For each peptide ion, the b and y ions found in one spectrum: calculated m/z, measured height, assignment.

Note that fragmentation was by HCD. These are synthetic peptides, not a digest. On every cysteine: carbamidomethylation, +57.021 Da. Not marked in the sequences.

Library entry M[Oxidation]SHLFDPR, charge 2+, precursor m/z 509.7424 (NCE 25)
175.119 2 y1
235.075 1 b2
272.172 100 y2
372.134 3 b3
387.199 1 y3
392.709 1 y6^2
436.225 1 y7^2
485.218 5 b4
534.267 1 y4
632.286 2 b5
647.351 1 y5
747.313 63 b6
784.410 1 y6
871.442 1 y7

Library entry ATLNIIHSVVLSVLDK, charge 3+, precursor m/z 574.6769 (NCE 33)
147.113 19 y1
173.092 59 b2
262.140 34 y2
286.176 3 b3
337.708 3 y6^2
375.224 30 y3
387.242 1 y7^2
400.219 5 b4
474.292 13 y4
513.303 4 b5
548.822 61 y10^2
561.324 42 y5
581.353 1 b11^2
605.364 31 y11^2
626.387 1 b6
661.906 21 y12^2
674.403 39 b13^2
674.408 39 y6
718.927 86 y13^2
763.446 6 b7
773.477 39 y7
775.469 100 y14^2
825.993 17 y15^2
850.478 4 b8
872.545 15 y8
949.547 5 b9
959.577 52 y9
1048.615 5 b10
1096.636 46 y10
1209.720 14 y11
1322.804 2 y12

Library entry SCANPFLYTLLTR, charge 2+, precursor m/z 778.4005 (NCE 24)
175.119 5 y1
248.070 53 b2
276.167 9 y2
319.107 30 b3
389.251 10 y3
433.150 57 b4
502.335 8 y4
513.803 1 y8^2
530.203 4 b5
562.329 16 y9^2
603.382 19 y5
619.351 10 y10^2
654.869 1 y11^2
677.271 5 b6
734.884 4 y12^2
766.446 41 y6
790.355 11 b7
879.530 14 y7
953.419 4 b8
1026.598 8 y8
1054.466 2 b9
1123.651 100 y9
1167.550 2 b10
1237.694 20 y10
1280.634 1 b11
1308.731 19 y11

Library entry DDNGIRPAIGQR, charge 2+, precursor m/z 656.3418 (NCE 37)
175.119 26 y1
231.061 7 b2
303.178 2 y2
321.190 3 y6^2
345.104 2 b3
360.199 8 y3
399.241 2 y7^2
402.126 16 b4
455.783 2 y8^2
473.283 4 y4
484.293 6 y9^2
515.210 1 b5
541.315 100 y10^2
544.320 3 y5
569.286 1 b11^2
598.828 32 y11^2
641.373 62 y6
671.311 8 b6
768.363 1 b7
797.474 1 y7
839.401 7 b8
952.485 6 b9
1009.506 6 b10
1137.565 5 b11

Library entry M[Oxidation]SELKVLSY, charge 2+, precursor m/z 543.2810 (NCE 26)
182.081 86 y1
235.075 33 b2
269.113 100 y2
352.686 1 b6^2
364.117 22 b3
382.197 9 y3
409.228 4 b7^2
452.744 13 b8^2
477.201 12 b4
481.266 3 y4
605.296 5 b5
609.361 21 y5
704.365 27 b6
722.445 33 y6
817.449 70 b7
851.487 24 y7
904.481 45 b8
938.519 17 y8

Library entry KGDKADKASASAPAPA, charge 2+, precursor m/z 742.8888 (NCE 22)
187.108 6 y2
301.151 1 b3
355.198 4 y4
426.235 1 y5
614.320 1 b13^2
615.310 1 b6
649.839 14 b14^2
650.331 4 y14^2
678.841 1 y15^2
698.365 1 b15^2
743.405 100 b7
870.468 1 y10
1059.543 1 b11
1130.580 4 b12
1184.627 1 y13
1298.670 4 b14
1299.654 1 y14

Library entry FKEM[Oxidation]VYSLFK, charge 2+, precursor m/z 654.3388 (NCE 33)
147.113 82 y1
276.171 100 b2
294.181 100 y2
405.213 41 b3
407.265 21 y3
451.210 3 b7^2
494.297 43 y4
507.752 1 b8^2
516.757 1 y8^2
552.249 8 b4
580.805 83 y9^2
651.317 11 b5
657.361 51 y5
756.429 31 y6
814.380 9 b6
901.412 12 b7
903.464 27 y7
1014.496 32 b8
1032.507 80 y8
1160.602 4 y9
1161.565 7 b9

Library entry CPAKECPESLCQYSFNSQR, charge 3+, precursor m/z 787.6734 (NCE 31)
175.119 21 y1
258.091 12 b2
303.178 6 y2
329.128 10 b3
390.210 12 y3
457.223 5 b4
486.699 12 b8^2
504.252 23 y4
530.215 26 b9^2
586.265 17 b5
586.757 24 b10^2
595.256 11 y9^2
651.321 32 y5
738.353 100 y6
746.296 22 b6
812.334 5 b13^2
901.416 81 y7
972.391 10 b8
1029.475 47 y8
1059.423 10 b9
1172.507 23 b10
1189.505 44 y9
1302.590 8 y10
1389.622 8 y11

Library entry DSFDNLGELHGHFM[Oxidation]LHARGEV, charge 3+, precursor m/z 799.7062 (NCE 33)
118.086 10 y1
203.066 39 b2
334.677 6 y6^2
350.135 17 b3
460.251 18 y4
465.162 19 b4
531.289 34 y5
538.271 9 y9^2
579.205 10 b5
606.801 8 y10^2
635.311 25 y11^2
668.347 50 y6
692.289 11 b6
703.841 50 y12^2
760.383 28 y13^2
781.432 44 y7
824.904 9 y14^2
853.415 100 y15^2
909.957 24 y16^2
928.467 13 y8
966.979 28 y17^2
1024.492 35 y18^2
1075.535 21 y9
1212.594 7 y10
1269.616 23 y11